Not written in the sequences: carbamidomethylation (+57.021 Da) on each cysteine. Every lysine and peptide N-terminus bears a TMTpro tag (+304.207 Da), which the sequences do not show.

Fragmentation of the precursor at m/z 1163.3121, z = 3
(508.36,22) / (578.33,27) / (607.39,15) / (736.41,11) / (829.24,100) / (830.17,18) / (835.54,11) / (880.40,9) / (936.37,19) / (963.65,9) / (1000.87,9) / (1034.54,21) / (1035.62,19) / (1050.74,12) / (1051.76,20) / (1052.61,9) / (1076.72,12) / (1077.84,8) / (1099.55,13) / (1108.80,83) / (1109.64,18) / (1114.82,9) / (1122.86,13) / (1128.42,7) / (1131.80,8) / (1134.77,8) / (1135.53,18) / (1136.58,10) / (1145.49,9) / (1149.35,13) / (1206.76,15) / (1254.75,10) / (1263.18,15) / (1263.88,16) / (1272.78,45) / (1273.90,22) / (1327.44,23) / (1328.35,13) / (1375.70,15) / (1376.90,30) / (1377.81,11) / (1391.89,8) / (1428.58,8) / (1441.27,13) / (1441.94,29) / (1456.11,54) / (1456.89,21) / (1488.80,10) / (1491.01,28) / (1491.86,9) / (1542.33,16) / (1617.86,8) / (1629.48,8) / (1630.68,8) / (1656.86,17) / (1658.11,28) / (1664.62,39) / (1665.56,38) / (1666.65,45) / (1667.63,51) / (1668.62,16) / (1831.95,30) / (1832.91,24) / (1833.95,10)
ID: TGDGAQAEDLLLEVDLRDPVLQVEVGK, probability 99%
Modifications: only the fixed ones
Calculated monoisotopic mass: 3486.9067 Da
Matched intensity: 55%
Protein match: Protein PTHB1 (BBS9, Q3SYG4)
Taxon: Homo sapiens
Observed mass: 3486.914 Da
Stretches of unproven order: G2-D3, G4-A5, Q6-E8, D9-L11, V14-D15, L16-D18, P19-V20, G26-K27
Annotated peaks:
829.24  y12++
1108.80  b18++
1456.11  y24++
1272.78  y9
1376.90  b23++
1831.95  b15
1491.01  b25++
578.33  b3
1832.91  b15 iso1
1327.44  b22++
508.36  y2
1273.90  y9 iso1
1034.54  b8
936.37  y14++
1542.33  y26++
607.39  y3
1206.76  b20++
1375.70  b11
1263.18  b21++
1099.55  b18-H2O++
1441.27  b24++
1076.72  y7
835.54  y5
736.41  y4
1488.80  b12
963.65  y6
1000.87  y15++
1391.89  y22++
1617.86  b13
1077.84  y7 iso1

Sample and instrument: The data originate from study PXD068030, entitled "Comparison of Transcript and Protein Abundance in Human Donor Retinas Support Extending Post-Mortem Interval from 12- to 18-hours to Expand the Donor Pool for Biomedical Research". Taxonomy: Homo sapiens. Conditions of this sample: material: retina (macular punch inferior to fovea); mixed in multiplex: post-mortem interval 12 h and 18 h, 7 donors; fraction: high pH fraction 23% acetonitrile. Protein cleavage by trypsin. Measured on Orbitrap Eclipse (CID). Fragment tolerance: 0.5 m/z.